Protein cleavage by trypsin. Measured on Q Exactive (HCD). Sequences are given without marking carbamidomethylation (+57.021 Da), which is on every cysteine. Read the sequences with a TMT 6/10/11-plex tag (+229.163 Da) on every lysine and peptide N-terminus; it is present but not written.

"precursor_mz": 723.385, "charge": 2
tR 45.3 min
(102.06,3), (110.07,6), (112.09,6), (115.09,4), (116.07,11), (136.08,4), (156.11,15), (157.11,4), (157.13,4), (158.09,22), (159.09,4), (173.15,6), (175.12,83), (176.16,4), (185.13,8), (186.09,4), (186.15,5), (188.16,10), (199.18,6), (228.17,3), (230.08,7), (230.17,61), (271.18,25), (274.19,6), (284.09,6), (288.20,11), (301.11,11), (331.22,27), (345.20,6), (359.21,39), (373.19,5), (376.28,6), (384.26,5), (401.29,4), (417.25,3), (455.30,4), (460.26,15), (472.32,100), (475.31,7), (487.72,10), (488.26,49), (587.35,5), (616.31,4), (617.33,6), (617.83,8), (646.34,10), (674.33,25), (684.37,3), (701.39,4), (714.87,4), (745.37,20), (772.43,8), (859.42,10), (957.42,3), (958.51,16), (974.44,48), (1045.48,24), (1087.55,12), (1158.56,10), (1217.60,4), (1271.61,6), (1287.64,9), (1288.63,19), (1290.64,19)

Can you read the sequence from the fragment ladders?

Neutral mass 1444.755 Da (precursor m/z 723.385, 2+).

Stepping through the y ions from the C-terminus, beginning from water plus a proton (19.018):
y1 175.12: +156.10 = R
y2 288.20: +113.08 = L/I
y3 401.29: +113.09 = L/I
y4 472.32: +71.03 = A
y5 587.35: +115.03 = D
y6 701.39: +114.04 = N
y7 772.43: +71.04 = A
y8 958.51: +186.08 = W
y9 1087.55: +129.04 = E
Delta mass, final y ion to intact peptide (MH+): 358.21 = E with the terminal +229.16

The b-ion series, read from the N-terminus, with a start of 1.007 (one proton):
b1 359.21: +358.20 = E with the terminal +229.16
b2 488.26: +129.05 = E
b3 674.33: +186.07 = W
b4 745.37: +71.04 = A
b5 859.42: +114.05 = N
b6 974.44: +115.02 = D
b7 1045.48: +71.04 = A
b8 1158.56: +113.08 = L/I
Interval from the last b ion to the full peptide (MH+ less H2O): 269.19 = possibly L/I + R (order not shown)

Match = EEWANDALLR, mass (calc.) = 1444.751 Da. Telling L from I takes more than these masses.

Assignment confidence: 0.99
Peak annotations:
102.06 → imm(E)
112.09 → imm(R-NH3)
157.11 → y1-H2O
157.13 → internal AL-CO
158.09 → y1-NH3
159.09 → imm(W)
175.12 → y1
185.13 → internal AL
186.09 → internal AN
230.08 → internal ND
230.17 → whole tag
271.18 → y2-NH3
288.20 → y2
301.11 → internal AND
331.22 → a1
359.21 → b1
384.26 → y3-NH3
401.29 → y3
455.30 → y4-NH3
460.26 → a2
472.32 → y4
488.26 → b2
587.35 → y5
646.34 → a3
674.33 → b3
684.37 → y6-NH3
701.39 → y6
714.87 → prec-NH3++
745.37 → b4
772.43 → y7
859.42 → b5
957.42 → b6-NH3
958.51 → y8
974.44 → b6
1045.48 → b7
1087.55 → y9
1158.56 → b8